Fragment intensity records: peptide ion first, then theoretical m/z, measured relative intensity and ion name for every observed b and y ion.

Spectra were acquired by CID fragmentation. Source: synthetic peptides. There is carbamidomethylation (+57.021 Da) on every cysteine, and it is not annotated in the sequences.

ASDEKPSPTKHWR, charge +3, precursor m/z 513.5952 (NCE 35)
159.076 | 5 "b(2)"
175.119 | 4 "y(1)"
249.632 | 39 "y(3)^2"
274.103 | 6 "b(3)"
313.680 | 5 "y(4)^2"
361.198 | 23 "y(2)"
403.146 | 15 "b(4)"
406.693 | 1 "b(8)^2"
412.730 | 22 "y(6)^2"
456.246 | 4 "y(7)^2"
498.257 | 70 "y(3)"
504.772 | 51 "y(8)^2"
531.241 | 3 "b(5)"
568.820 | 49 "y(9)^2"
626.352 | 14 "y(4)"
628.294 | 1 "b(6)"
633.341 | 48 "y(10)^2"
682.833 | 11 "b(12)^2"
690.855 | 100 "y(11)^2"
715.326 | 9 "b(7)"
727.400 | 6 "y(5)"
734.371 | 34 "y(12)^2"
824.453 | 5 "y(6)"
913.426 | 10 "b(9)"
1008.537 | 8 "y(8)"
1041.521 | 10 "b(10)"

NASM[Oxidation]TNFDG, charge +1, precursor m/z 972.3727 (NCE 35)
420.155 | 10 "b(4)"
521.202 | 3 "b(5)"
553.225 | 4 "y(5)"
635.245 | 14 "b(6)"
700.261 | 16 "y(6)"
782.314 | 67 "b(7)"
787.293 | 52 "y(7)"
858.330 | 10 "y(8)"
897.341 | 100 "b(8)"

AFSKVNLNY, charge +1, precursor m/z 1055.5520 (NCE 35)
409.208 | 1 "y(3)"
434.240 | 10 "b(4)"
523.251 | 2 "y(4)"
533.308 | 47 "b(5)"
622.320 | 5 "y(5)"
647.351 | 25 "b(6)"
750.414 | 15 "y(6)"
760.435 | 100 "b(7)"
837.446 | 27 "y(7)"
874.478 | 47 "b(8)"
984.515 | 1 "y(8)"

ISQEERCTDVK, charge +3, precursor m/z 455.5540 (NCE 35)
201.123 | 7 "b(2)"
246.181 | 10 "y(2)"
389.697 | 1 "y(6)^2"
518.740 | 10 "y(8)^2"
560.240 | 24 "b(9)^2"
582.769 | 64 "y(9)^2"
609.775 | 1 "b(10)^2"
626.285 | 100 "y(10)^2"

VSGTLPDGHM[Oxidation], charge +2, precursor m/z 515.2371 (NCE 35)
187.108 | 6 "b(2)"
345.177 | 5 "b(4)"
360.134 | 5 "y(3)"
422.187 | 7 "y(8)^2"
458.261 | 42 "b(5)"
465.703 | 8 "y(9)^2"
475.161 | 2 "y(4)"
555.314 | 1 "b(6)"
572.213 | 100 "y(5)"
670.341 | 2 "b(7)"
685.297 | 14 "y(6)"
786.345 | 2 "y(7)"
843.367 | 15 "y(8)"
864.421 | 1 "b(9)"
930.399 | 3 "y(9)"

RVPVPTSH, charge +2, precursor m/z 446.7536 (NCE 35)
156.077 | 100 "y(1)"
226.653 | 4 "b(4)^2"
243.109 | 26 "y(2)"
256.177 | 9 "b(2)"
270.642 | 4 "y(5)^2"
275.179 | 5 "b(5)^2"
319.169 | 4 "y(6)^2"
325.703 | 11 "b(6)^2"
344.156 | 17 "y(3)"
353.230 | 11 "b(3)"
368.703 | 13 "y(7)^2"
369.219 | 8 "b(7)^2"
441.209 | 74 "y(4)"
452.298 | 34 "b(4)"
540.278 | 5 "y(5)"
549.351 | 11 "b(5)"
637.330 | 11 "y(6)"
650.398 | 38 "b(6)"
736.399 | 38 "y(7)"
737.430 | 95 "b(7)"

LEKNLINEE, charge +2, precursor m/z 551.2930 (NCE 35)
243.134 | 45 "b(2)"
356.224 | 6 "b(6)^2"
371.229 | 5 "b(3)"
391.146 | 1 "y(3)"
413.245 | 2 "b(7)^2"
477.766 | 40 "b(8)^2"
485.272 | 100 "b(4)"
494.751 | 9 "y(8)^2"
504.230 | 24 "y(4)"
598.356 | 40 "b(5)"
617.314 | 3 "y(5)"
711.440 | 3 "b(6)"
731.357 | 13 "y(6)"
825.483 | 4 "b(7)"
859.452 | 57 "y(7)"
954.525 | 2 "b(8)"
988.495 | 6 "y(8)"

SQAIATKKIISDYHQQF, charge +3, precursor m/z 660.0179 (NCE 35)
216.098 | 10 "b(2)"
287.135 | 13 "b(3)"
294.145 | 2 "y(2)"
400.219 | 4 "b(4)"
414.751 | 3 "b(8)^2"
419.180 | 1 "y(6)^2"
422.203 | 2 "y(3)"
462.696 | 3 "y(7)^2"
471.256 | 10 "b(5)"
519.238 | 4 "y(8)^2"
527.835 | 10 "b(10)^2"
559.262 | 7 "y(4)"
571.351 | 1 "b(11)^2"
572.304 | 3 "b(6)"
575.780 | 3 "y(9)^2"
628.864 | 21 "b(12)^2"
639.828 | 8 "y(10)^2"
700.399 | 2 "b(7)"
703.875 | 3 "y(11)^2"
710.396 | 2 "b(13)^2"
722.326 | 17 "y(5)"
754.399 | 11 "y(12)^2"
778.925 | 30 "b(14)^2"
789.917 | 38 "y(13)^2"
828.494 | 6 "b(8)"
837.353 | 10 "y(6)"
842.954 | 39 "b(15)^2"
846.459 | 31 "y(14)^2"
881.978 | 100 "y(15)^2"
906.984 | 16 "b(16)^2"
924.385 | 19 "y(7)"
941.578 | 2 "b(9)"
1037.469 | 11 "y(8)"
1150.553 | 4 "y(9)"

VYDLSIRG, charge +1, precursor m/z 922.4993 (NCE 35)
345.224 | 1 "y(3)"
378.166 | 8 "b(3)"
432.257 | 3 "y(4)"
545.341 | 100 "y(5)"
578.282 | 2 "b(5)"
660.367 | 4 "y(6)"
691.366 | 1 "b(6)"
847.467 | 16 "b(7)"